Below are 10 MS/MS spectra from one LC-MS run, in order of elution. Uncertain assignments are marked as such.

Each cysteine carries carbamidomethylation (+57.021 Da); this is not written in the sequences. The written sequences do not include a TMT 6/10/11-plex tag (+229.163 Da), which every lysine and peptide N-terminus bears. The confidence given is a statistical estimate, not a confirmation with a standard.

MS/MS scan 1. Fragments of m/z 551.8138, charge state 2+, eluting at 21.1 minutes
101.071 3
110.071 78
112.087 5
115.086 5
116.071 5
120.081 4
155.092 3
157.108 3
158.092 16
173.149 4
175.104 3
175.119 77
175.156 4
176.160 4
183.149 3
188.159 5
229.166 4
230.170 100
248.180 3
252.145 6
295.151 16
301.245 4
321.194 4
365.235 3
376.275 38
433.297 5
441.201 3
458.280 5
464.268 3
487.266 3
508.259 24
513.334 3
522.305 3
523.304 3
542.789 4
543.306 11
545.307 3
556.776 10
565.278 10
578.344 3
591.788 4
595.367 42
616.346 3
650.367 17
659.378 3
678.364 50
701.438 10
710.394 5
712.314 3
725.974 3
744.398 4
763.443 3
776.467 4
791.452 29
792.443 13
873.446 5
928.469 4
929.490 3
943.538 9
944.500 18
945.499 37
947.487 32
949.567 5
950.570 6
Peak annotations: nothing assigned
Candidates, best first: not identified

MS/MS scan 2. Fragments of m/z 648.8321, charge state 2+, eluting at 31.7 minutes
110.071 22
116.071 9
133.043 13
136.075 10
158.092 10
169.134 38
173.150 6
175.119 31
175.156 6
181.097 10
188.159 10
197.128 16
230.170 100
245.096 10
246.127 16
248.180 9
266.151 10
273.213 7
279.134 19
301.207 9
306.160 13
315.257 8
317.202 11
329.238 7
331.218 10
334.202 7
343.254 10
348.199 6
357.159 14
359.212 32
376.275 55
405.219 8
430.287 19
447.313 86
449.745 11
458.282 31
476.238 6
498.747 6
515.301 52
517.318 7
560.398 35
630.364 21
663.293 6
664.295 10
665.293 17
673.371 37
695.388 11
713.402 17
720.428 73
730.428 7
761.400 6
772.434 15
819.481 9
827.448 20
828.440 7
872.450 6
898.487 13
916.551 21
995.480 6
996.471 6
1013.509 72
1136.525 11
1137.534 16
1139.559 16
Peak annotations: nothing assigned
Candidates, best first: unassigned

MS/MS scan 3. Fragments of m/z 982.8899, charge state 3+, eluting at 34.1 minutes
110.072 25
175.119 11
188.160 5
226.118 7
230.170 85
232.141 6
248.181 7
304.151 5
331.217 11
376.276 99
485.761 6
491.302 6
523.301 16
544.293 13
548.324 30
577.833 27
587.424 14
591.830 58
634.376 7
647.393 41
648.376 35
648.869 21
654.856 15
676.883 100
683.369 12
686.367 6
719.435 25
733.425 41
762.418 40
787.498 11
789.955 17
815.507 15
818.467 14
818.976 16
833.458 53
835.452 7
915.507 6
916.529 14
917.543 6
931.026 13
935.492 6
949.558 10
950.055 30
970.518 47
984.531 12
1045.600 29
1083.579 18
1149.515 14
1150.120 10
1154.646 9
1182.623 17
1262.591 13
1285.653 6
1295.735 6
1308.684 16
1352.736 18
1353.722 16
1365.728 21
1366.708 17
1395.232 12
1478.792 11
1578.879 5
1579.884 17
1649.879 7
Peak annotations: nothing assigned
Candidates, best first: no peptide assigned

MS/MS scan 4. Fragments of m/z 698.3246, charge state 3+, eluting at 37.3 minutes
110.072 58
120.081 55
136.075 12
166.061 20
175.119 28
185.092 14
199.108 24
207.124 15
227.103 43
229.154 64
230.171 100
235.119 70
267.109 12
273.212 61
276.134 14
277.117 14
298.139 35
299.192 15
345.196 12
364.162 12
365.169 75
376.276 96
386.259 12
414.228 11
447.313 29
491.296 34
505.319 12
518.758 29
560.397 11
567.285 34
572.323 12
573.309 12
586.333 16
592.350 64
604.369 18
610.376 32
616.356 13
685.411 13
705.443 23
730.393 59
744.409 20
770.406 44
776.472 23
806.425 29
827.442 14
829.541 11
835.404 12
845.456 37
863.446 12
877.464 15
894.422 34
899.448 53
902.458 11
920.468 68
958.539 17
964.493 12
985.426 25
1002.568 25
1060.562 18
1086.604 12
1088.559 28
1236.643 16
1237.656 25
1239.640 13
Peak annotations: nothing assigned
Candidates, best first: no confident match

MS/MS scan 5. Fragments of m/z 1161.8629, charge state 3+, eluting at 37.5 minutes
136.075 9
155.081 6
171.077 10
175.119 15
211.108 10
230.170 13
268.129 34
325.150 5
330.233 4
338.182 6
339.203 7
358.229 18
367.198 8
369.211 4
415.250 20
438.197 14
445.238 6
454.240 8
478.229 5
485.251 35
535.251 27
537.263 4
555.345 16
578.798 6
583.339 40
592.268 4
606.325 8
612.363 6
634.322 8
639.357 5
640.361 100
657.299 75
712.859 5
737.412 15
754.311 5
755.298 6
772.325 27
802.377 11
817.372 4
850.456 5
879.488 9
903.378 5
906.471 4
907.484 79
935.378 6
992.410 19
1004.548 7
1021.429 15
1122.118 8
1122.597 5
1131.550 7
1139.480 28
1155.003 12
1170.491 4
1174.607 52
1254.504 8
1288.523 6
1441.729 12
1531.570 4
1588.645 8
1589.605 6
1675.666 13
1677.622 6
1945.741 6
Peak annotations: nothing assigned
Candidates, best first: no confident match

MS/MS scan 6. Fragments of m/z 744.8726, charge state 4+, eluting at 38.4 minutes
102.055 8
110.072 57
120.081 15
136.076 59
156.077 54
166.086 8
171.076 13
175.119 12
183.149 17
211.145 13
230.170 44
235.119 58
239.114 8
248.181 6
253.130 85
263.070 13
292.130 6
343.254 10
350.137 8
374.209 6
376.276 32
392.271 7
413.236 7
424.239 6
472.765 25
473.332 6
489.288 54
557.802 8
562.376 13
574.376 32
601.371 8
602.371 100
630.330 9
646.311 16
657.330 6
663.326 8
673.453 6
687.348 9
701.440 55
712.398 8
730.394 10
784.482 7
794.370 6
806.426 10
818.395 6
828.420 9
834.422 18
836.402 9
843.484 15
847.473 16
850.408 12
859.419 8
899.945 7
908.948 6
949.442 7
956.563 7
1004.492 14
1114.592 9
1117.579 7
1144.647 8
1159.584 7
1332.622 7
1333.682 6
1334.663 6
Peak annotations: nothing assigned
Candidates, best first: unknown

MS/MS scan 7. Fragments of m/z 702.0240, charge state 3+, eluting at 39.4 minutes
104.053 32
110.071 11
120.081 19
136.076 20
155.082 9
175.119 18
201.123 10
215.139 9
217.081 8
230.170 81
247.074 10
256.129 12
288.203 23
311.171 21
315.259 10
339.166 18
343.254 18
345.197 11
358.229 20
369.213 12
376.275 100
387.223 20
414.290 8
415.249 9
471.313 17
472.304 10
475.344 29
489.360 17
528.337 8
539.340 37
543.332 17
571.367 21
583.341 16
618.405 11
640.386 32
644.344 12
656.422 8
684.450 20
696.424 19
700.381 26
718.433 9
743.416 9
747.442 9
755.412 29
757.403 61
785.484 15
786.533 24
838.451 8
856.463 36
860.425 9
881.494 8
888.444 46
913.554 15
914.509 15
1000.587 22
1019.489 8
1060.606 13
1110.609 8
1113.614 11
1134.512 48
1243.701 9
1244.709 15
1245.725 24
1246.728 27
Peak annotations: nothing assigned
Candidates, best first: no peptide assigned

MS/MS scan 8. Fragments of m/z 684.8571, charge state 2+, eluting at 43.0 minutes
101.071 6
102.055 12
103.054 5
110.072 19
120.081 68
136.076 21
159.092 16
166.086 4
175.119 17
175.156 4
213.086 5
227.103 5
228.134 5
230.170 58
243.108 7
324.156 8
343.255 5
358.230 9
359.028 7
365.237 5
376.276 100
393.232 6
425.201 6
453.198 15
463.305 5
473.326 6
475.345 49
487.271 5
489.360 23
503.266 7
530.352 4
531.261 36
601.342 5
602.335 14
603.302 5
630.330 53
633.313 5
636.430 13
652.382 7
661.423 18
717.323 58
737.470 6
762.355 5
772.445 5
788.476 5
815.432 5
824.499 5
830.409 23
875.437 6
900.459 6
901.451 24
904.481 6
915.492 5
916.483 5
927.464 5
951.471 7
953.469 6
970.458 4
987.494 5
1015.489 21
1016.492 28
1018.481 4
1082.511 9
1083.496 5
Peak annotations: nothing assigned
Candidates, best first: no reliable match

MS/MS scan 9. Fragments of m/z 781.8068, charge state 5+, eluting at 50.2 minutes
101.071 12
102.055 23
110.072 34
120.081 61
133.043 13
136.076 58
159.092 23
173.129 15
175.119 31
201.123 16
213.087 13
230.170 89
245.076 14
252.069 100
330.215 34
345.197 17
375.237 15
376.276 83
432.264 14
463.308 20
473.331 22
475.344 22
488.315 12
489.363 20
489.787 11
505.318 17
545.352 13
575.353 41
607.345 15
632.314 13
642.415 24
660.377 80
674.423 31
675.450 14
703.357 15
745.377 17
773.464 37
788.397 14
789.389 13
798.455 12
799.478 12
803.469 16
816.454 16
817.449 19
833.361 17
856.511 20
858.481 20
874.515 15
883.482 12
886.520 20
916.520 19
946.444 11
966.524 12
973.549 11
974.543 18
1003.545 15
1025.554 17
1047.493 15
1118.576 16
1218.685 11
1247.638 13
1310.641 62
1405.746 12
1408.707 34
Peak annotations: nothing assigned
Candidates, best first: no confident match

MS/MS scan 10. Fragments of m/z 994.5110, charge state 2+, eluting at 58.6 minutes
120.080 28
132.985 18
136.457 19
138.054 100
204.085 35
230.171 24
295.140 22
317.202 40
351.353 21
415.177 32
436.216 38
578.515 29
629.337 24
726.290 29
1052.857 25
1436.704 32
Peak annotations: nothing assigned
Candidates, best first: no peptide assigned

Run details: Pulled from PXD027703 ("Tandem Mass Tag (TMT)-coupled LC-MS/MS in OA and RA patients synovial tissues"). This sample is of Homo sapiens origin. Experimental condition: run type: fraction series; material: synovial tissue; mixed groups: rheumatoid arthritis pools and osteoarthritis pools; extract: high pH reversed-phase peptide fraction. Proteins were cut into peptides with trypsin. For these measurements the instrument was Q Exactive and fragmentation was done by HCD.